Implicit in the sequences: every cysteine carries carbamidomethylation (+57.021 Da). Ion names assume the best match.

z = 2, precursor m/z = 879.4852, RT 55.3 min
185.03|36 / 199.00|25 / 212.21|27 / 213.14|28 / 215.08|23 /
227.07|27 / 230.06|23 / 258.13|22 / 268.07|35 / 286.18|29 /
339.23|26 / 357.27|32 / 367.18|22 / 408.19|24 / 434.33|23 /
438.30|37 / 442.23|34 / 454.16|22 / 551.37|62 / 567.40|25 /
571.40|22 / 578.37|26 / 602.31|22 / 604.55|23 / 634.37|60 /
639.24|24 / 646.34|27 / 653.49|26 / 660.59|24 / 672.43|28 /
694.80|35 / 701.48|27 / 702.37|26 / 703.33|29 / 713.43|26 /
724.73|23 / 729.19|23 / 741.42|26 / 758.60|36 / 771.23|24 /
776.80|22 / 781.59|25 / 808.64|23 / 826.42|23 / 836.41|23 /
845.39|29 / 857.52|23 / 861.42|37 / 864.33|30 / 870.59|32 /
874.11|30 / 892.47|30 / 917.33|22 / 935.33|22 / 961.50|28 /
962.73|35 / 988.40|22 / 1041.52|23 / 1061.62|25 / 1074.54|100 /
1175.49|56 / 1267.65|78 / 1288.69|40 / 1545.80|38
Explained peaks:
m/z 185.03: a2
m/z 213.14: b2
m/z 339.23: b4-H2O
m/z 357.27: b4
m/z 701.48: y11++
m/z 781.59: b8
m/z 864.33: y6
m/z 870.59: p-H2O++
m/z 1074.54: y8
m/z 1175.49: y9
m/z 1288.69: y10
m/z 1545.80: y13
Possible peptides:
  IVSGIITPIHEQWEK[+8.0142] (99%)
Mods: a heavy SILAC label on K15 | Bond coverage: 7 of 14

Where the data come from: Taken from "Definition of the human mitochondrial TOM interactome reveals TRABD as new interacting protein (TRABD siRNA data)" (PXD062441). Taxon: Homo sapiens. SILAC-labelled HEK293 Flp-In T-REx cells, siRNA knockdown for 72 h, equal lysate amounts mixed, urea lysis, reduction/alkylation, tryptic in-solution digestion; Vanquish Neo UHPLC coupled to Orbitrap Ascend Tribrid. Sample conditions: strain: HEK293 Flp-In T-REx; material: whole cell lysate; medium: SILAC DMEM high glucose with 10% dialyzed FBS; time: 72 h after siRNA transfection; silac mix: TRABD siRNA versus non-targeting siRNA. The digestion used trypsin. Mass spectrometer: Orbitrap Ascend. Fragmentation method: HCD. MS2 resolution: low (0.5 m/z tolerance).